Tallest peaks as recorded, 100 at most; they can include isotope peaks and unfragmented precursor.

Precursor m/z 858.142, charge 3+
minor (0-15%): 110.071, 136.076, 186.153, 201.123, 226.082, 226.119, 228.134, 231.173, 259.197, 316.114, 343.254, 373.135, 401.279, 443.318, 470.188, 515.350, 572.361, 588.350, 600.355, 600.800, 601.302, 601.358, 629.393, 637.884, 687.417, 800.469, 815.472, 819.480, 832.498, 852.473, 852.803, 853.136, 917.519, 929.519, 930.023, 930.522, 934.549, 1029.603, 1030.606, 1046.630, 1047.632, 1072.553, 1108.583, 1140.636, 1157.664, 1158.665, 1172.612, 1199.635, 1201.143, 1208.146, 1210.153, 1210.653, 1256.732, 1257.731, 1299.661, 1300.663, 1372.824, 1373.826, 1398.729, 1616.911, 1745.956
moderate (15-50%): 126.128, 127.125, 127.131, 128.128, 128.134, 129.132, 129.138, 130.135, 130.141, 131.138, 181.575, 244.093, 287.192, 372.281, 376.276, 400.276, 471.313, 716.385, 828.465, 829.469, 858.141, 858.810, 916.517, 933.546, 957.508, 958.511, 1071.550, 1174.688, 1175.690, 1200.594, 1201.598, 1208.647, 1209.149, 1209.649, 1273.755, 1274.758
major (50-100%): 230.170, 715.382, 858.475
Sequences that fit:
1. [TMT6plex]-GLAEDIENEVVQITWNRK[TMT6plex] 0.99
Theoretical neutral mass: 2571.4062 Da; Cleavages seen: 15 of 17; Protein: 116 kDa U5 small nuclear ribonucleoprotein component (Eftud2, O08810); Position in protein: 694-711; Measured neutral mass: 2571.404 Da
Annotation:
mz,ion
376.276,y1
832.498,y4
933.546,y5
1046.630,y6
1174.688,y7
1273.755,y8
1372.824,y9
929.519,y13 2+
287.192,b1
400.276,b2
471.313,b3
600.355,b4
715.382,b5
828.465,b6
957.508,b7
1071.550,b8
1200.594,b9
1299.661,b10
1398.729,b11
515.350,y2-NH3
629.393,y3-NH3
815.472,y4-NH3
916.517,y5-NH3
1029.603,y6-NH3
1157.664,y7-NH3
1256.732,y8-NH3
259.197,a1
372.281,a2
443.318,a3
572.361,a4
800.469,a6
852.473,p-NH3 3+
858.141,p 3+
226.082,internal EN-H2O
228.134,internal VQ
244.093,internal EN
316.114,internal AED
373.135,internal ENE
230.170,tag ion
126.128,tag reporter
127.125,tag reporter
127.131,tag reporter
128.128,tag reporter
128.134,tag reporter
129.132,tag reporter
129.138,tag reporter
130.135,tag reporter
130.141,tag reporter
131.138,tag reporter
231.173,tag ion isotope
401.279,b2 isotope
601.358,b4 isotope
716.385,b5 isotope
829.469,b6 isotope
852.803,p-NH3 3+ isotope
853.136,p-NH3 3+ 2nd isotope
917.519,y5-NH3 isotope
930.023,y13 2+ isotope
930.522,y13 2+ 2nd isotope
934.549,y5 isotope
958.511,b7 isotope
1030.606,y6-NH3 isotope
1047.632,y6 isotope
1072.553,b8 isotope
1158.665,y7-NH3 isotope
1175.690,y7 isotope
1201.598,b9 isotope
1257.731,y8-NH3 isotope
1274.758,y8 isotope
1300.663,b10 isotope
1373.826,y9 isotope

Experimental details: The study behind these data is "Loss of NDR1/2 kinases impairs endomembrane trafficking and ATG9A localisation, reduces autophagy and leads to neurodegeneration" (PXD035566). Organism of origin: Mus musculus. Conditions of this sample: strain: C57BL/6J background; material: hippocampus; time: postnatal day 20; extract: total proteome (phospho-enrichment flow-through), high-pH reversed-phase fraction; tmt mix: 5 control and 5 Ndr1/2 double knockout hippocampi; fraction: high-pH fraction 4. Proteolysis: trypsin. Recorded with HCD fragmentation (instrument: Orbitrap Eclipse).